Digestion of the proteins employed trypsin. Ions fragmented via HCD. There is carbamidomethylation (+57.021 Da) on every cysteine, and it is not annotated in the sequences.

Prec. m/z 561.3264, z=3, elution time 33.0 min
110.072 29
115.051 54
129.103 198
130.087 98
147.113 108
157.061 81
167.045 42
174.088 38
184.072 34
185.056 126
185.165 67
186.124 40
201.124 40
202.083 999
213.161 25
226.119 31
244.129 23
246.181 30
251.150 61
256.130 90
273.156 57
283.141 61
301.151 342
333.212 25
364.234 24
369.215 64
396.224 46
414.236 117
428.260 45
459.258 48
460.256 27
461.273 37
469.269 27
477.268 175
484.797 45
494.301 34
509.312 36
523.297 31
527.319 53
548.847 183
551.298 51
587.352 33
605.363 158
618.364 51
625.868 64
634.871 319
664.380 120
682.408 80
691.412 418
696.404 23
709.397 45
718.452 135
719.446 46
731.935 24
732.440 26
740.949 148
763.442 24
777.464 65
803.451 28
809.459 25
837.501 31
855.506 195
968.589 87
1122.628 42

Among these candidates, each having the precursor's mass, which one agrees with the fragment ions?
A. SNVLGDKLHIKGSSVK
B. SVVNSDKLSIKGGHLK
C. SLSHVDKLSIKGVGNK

A, that is, SNVLGDKLHIKGSSVK. Ion matches (b and y): 17 for A, 1 for B and 2 for C.

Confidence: 99%
Fragment matches:
  110.07 Imm-H
  129.10 y1-H2O+
  130.09 y1-NH3+
  147.11 y1+
  174.09 a2+
  184.07 b2-H2O+
  185.06 b2-NH3+
  185.17 internal VL-CO
  186.12 internal KG
  202.08 b2+
  213.16 internal VL
  244.13 internal DK
  246.18 y2+
  251.15 internal LH
  273.16 a3+
  283.14 b3-H2O+
  301.15 b3+
  333.21 y3+
  364.23 internal LHI
  396.22 b4-H2O+
  414.24 b4+
  428.26 y8++
  459.26 y5-H2O+
  477.27 y5+
  484.80 y9++
  494.30 y14+++
  548.85 y10++
  587.35 y6-H2O+
  605.36 y6+
  625.87 y12-H2O++
  634.87 y12++
  682.41 y13-H2O++
  691.41 y13++
  718.45 y7+
  731.94 y14-H2O++
  732.44 y14-NH3++
  740.95 y14++
  809.46 b8-H2O+
  837.50 y8-H2O+
  855.51 y8+
  968.59 y9+